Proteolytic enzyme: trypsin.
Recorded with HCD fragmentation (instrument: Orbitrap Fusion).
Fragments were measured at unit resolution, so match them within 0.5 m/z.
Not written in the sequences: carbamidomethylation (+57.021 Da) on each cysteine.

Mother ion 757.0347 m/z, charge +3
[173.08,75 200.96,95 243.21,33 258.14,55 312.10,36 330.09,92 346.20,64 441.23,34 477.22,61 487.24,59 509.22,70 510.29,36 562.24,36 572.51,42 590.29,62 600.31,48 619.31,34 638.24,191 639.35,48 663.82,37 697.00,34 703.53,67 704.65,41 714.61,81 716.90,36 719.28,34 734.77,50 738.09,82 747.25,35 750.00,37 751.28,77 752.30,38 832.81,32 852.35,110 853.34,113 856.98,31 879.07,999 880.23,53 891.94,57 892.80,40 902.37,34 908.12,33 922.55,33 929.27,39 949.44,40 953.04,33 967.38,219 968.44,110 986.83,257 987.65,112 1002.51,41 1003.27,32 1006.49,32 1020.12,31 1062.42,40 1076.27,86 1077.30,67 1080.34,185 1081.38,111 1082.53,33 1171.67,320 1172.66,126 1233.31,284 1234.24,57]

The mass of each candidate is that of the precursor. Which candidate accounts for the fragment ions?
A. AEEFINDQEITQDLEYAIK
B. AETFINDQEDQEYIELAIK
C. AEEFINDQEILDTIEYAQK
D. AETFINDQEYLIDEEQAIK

C, namely AEEFINDQEILDTIEYAQK.

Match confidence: 99%
Explained peaks:
173.08,a2
200.96,b2
258.14,y2-17
312.10,b3-18
330.09,b3
346.20,y3
477.22,b4
509.22,y4
562.24,a5
590.29,b5
638.24,y5
639.35,y5 M+1
852.35,y7
929.27,b8-18
949.44,y8-18
967.38,y8
968.44,y8 M+1
1076.27,b9
1077.30,b9 M+1
1080.34,y9
1081.38,y9 M+1